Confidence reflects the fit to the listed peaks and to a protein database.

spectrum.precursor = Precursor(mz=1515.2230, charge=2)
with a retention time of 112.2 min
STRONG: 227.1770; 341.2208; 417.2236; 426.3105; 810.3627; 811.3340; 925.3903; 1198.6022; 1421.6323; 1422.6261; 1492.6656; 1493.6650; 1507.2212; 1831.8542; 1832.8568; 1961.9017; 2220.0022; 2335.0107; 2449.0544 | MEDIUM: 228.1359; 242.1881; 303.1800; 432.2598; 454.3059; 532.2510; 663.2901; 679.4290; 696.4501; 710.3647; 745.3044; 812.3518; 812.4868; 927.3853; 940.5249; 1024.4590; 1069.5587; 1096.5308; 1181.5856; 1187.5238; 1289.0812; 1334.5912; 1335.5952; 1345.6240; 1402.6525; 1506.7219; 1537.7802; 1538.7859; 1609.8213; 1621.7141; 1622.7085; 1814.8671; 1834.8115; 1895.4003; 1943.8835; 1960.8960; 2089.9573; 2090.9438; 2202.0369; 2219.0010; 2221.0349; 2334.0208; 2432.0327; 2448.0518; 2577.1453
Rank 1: LLNIKNDEEEPLEASFYVDFMN[Deamidated]NQR
Certainty: 95%
Modifications: deamidation on N22; Theoretical neutral mass: 3028.4124 Da; Precursor error: +6.3 ppm; Bonds covered: 21 of 24; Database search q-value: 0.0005; Observed mass: 3028.431 Da; Residues the ladder does not order: P11-L12, Q24-R25
Peak annotations: [(227.1770, "b2"), (228.1359, "int. LN"), (242.1881, "int. IK"), (303.1800, "y2"), (341.2208, "b3"), (417.2236, "y3"), (426.3105, "a4"), (454.3059, "b4"), (532.2510, "y4"), (663.2901, "y5"), (696.4501, "b6"), (810.3627, "y6"), (925.3903, "y7"), (940.5249, "b8"), (1024.4590, "y8"), (1069.5587, "b9"), (1181.5856, "b10-NH3"), (1187.5238, "y9"), (1198.6022, "b10"), (1334.5912, "y10"), (1335.5952, "y10 iso1"), (1421.6323, "y11"), (1422.6261, "y11 iso1"), (1492.6656, "y12"), (1493.6650, "y12 iso1"), (1506.7219, "precursor-NH3²⁺"), (1507.2212, "precursor-NH3²⁺ iso1"), (1537.7802, "b13"), (1538.7859, "b13 iso1"), (1621.7141, "y13"), (1622.7085, "y13 iso1"), (1831.8542, "y15"), (1832.8568, "y15 iso1"), (1943.8835, "y16-NH3"), (1960.8960, "y16"), (2089.9573, "y17"), (2090.9438, "y17 iso1"), (2219.0010, "y18"), (2334.0208, "y19"), (2448.0518, "y20")]

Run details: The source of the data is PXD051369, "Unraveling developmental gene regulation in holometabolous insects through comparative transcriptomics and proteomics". The sample analysed here came from Bombyx mori. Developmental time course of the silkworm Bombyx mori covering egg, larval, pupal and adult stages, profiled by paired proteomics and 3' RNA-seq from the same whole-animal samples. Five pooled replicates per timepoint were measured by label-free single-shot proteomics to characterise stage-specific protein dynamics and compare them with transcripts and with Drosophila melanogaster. Conditions of this sample: material: whole animal; time: egg, freshly laid (white); stage: egg. Digested with trypsin. MS/MS on Orbitrap Exploris 480, fragmentation by HCD.